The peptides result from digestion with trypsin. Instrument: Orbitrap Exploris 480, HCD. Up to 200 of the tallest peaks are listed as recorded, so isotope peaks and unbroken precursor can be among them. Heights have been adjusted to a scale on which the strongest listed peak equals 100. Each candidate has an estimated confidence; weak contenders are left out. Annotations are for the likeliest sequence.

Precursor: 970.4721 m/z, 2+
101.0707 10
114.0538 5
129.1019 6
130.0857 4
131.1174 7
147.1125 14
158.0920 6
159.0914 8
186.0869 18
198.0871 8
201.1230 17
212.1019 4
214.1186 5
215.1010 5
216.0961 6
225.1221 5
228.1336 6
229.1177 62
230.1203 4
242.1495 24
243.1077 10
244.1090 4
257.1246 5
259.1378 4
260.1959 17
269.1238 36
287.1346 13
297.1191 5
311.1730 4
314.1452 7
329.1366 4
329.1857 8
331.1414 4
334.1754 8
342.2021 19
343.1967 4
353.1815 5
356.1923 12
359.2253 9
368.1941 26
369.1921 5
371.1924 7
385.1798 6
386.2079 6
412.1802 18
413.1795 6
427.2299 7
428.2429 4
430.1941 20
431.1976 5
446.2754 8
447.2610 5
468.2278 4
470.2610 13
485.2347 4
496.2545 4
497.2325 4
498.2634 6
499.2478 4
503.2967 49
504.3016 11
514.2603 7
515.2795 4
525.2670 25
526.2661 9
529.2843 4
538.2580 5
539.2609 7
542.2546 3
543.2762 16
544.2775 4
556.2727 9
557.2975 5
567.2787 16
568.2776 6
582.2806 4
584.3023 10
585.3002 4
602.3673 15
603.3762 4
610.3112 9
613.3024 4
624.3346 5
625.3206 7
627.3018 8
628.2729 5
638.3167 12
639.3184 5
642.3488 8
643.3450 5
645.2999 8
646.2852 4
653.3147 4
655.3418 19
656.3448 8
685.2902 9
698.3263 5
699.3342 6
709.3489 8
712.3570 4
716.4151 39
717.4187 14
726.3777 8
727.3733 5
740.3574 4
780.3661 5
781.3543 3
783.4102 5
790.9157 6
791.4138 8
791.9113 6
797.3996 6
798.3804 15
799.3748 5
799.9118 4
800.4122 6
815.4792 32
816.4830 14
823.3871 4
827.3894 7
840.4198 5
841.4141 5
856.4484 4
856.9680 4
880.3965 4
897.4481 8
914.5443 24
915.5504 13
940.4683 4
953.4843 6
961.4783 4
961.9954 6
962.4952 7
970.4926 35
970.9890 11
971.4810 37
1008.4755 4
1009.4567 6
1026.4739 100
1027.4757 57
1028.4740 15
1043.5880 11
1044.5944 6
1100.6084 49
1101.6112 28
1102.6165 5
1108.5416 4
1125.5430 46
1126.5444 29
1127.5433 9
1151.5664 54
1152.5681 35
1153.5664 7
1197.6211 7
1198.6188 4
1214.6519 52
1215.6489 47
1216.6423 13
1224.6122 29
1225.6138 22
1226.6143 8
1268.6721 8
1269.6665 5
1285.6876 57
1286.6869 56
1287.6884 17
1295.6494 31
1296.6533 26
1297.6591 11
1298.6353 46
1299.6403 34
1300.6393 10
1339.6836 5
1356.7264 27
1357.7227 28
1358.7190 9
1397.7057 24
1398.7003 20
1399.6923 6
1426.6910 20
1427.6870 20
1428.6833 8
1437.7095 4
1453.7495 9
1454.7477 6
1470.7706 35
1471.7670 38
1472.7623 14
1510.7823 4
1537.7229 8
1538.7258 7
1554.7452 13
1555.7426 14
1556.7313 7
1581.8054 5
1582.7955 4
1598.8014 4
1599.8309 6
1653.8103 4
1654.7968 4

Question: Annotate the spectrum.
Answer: y1 = 147.11; y5 = 525.27; y6 = 685.29; y7 = 798.38; y9 = 1026.47; y10 = 1125.54; y11 = 1224.61; y12 = 1295.65; y13 = 1426.69; y14 = 1554.75; y15 = 1653.81; b2 = 186.09; b3 = 287.13; b4 = 386.21; b5 = 514.26; b6 = 645.30; y1-H2O = 129.10; y1-NH3 = 130.09; y7-H2O = 780.37; y7-NH3 = 781.35; y9-NH3 = 1009.46; y14-NH3 = 1537.72; b3-H2O = 269.12; b4-H2O = 368.19; b5-H2O = 496.25; b5-NH3 = 497.23; b6-NH3 = 628.27; b7-H2O = 698.33; b8-H2O = 797.40; b9-NH3 = 897.45; a2 = 158.09; a3 = 259.14; parent-H2O++ = 961.48; int(QMA) = 331.14; immonium Q = 101.07; y5 13C = 526.27; y9 13C = 1027.48; y9 13C2 = 1028.47; y10 13C = 1126.54; y10 13C2 = 1127.54; y11 13C = 1225.61; y11 13C2 = 1226.61; y12 13C = 1296.65; y12 13C2 = 1297.66; y13 13C = 1427.69; y13 13C2 = 1428.68; y14-NH3 13C = 1538.73; y14 13C = 1555.74

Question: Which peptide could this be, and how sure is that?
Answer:
1) NATVQMAVVPMLC[+57.0215]GSSFK (almost certain, 99%)
Probably mixed in: VELQNAANGEVVNVGWIK (2+, m/z 970.51): b2 = 229.12; y2 = 260.20; b3 = 342.20; y3 = 446.28; b4 = 470.26; y4 = 503.30; b5 = 584.30; y5 = 602.37; b6 = 655.34; b7 = 726.38; y7 = 815.48; b8 = 840.42; y8 = 914.54; y9 = 1043.59; y10 = 1100.61; y11 = 1214.65; y12 = 1285.69; y13 = 1356.73; y14 = 1470.77